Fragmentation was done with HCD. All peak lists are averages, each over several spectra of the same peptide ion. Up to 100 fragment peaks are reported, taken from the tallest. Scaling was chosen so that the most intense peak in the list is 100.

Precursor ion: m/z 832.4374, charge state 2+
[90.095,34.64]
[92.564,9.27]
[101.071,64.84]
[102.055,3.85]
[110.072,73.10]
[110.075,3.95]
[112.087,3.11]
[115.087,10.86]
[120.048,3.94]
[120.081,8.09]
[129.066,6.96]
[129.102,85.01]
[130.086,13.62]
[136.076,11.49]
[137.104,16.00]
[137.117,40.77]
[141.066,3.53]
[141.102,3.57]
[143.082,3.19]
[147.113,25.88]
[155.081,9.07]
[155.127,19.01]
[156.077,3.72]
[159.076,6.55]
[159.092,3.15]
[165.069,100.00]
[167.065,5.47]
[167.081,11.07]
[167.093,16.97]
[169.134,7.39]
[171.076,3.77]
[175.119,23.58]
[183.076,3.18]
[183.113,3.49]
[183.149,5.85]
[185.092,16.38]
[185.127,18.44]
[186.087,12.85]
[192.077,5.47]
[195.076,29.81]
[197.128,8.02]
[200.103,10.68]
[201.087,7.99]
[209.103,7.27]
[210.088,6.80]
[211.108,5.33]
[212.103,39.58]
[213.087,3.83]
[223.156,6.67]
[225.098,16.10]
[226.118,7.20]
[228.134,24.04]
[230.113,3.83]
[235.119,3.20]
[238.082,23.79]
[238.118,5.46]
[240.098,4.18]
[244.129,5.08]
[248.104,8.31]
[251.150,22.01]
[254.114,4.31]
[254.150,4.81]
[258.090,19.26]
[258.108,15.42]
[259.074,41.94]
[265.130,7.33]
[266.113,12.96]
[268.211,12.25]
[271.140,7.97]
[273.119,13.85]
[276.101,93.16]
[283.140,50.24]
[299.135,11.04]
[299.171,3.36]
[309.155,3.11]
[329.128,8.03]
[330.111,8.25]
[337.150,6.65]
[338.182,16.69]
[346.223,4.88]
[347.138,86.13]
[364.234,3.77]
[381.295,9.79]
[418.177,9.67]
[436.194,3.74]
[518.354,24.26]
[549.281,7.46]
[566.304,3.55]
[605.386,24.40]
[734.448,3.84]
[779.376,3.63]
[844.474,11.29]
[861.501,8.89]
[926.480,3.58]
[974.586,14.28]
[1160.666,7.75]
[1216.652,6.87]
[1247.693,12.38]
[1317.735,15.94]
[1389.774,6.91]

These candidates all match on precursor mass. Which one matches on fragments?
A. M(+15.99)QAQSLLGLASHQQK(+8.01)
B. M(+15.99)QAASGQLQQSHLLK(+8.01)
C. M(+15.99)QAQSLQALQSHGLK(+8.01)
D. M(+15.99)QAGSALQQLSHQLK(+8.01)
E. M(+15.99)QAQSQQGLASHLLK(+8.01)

B fits best.

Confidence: near certain, 99%
Assignments: 101.071: imm Q; 110.072: imm H; 120.048: a(1); 137.117: y(1)-H2O; 155.127: y(1); 212.103: b(2)-CH4SO; 230.113: int. AAS; 248.104: a(2); 258.090: b(2)-H2O; 259.074: b(2)-NH3; 268.211: y(2); 271.140: int. QAA; 273.119: int. SGQ; 276.101: b(2); 283.140: b(3)-CH4SO; 299.171: int. GQL; 329.128: b(3)-H2O; 330.111: b(3)-NH3; 338.182: int. SHL; 347.138: b(3); 364.234: int. HLL; 381.295: y(3); 418.177: b(4); 518.354: y(4); 605.386: y(5); 844.474: y(7)-NH3; 861.501: y(7); 974.586: y(8); 1317.735: y(12)